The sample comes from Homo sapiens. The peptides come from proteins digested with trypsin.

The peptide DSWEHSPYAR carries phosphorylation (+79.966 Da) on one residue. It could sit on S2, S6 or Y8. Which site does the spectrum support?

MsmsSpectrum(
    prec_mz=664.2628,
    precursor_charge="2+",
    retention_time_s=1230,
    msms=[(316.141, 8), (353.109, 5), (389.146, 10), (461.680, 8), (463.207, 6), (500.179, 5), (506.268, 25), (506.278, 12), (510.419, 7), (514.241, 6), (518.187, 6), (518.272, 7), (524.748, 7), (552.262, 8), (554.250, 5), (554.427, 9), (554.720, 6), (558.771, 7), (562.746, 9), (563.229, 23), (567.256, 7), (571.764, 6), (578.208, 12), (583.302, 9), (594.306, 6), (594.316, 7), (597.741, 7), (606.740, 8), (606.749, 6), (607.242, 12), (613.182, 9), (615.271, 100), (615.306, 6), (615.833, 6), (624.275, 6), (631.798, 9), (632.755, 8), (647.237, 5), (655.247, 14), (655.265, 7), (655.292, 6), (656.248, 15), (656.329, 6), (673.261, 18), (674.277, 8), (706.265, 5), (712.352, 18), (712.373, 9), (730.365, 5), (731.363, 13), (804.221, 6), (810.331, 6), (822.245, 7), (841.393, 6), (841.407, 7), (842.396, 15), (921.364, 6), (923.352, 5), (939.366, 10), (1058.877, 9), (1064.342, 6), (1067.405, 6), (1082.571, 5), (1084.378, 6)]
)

Modified at S6: DSWEHS[+79.9663]PYAR. Localization to S6 is in line with y4 at 506.268 and b6 at 822.245; localization to Y8 is not. Supporting ion data: y8^2 at 563.229, y5 at 673.261 and y7 at 939.366. Fit: S6, not S2.

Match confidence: 0.99
Ion assignments:
| m/z | ion |
|---|---|
| 389.146 | b3 |
| 461.680 | y7-17^2 |
| 500.179 | b4-18 |
| 506.268 | y4 |
| 514.241 | y8-98^2 |
| 518.187 | b4 |
| 554.720 | y8-17^2 |
| 563.229 | y8^2 |
| 597.741 | y9-18^2 |
| 606.749 | y9^2 |
| 615.271 | precursor-98^2 |
| 655.247 | b5 |
| 655.265 | y5-18 |
| 656.248 | y5-17 |
| 673.261 | y5 |
| 712.352 | y6-98 |
| 810.331 | y6 |
| 822.245 | b6 |
| 841.393 | y7-98 |
| 921.364 | y7-18 |
| 939.366 | y7 |
| 1064.342 | b8-18 |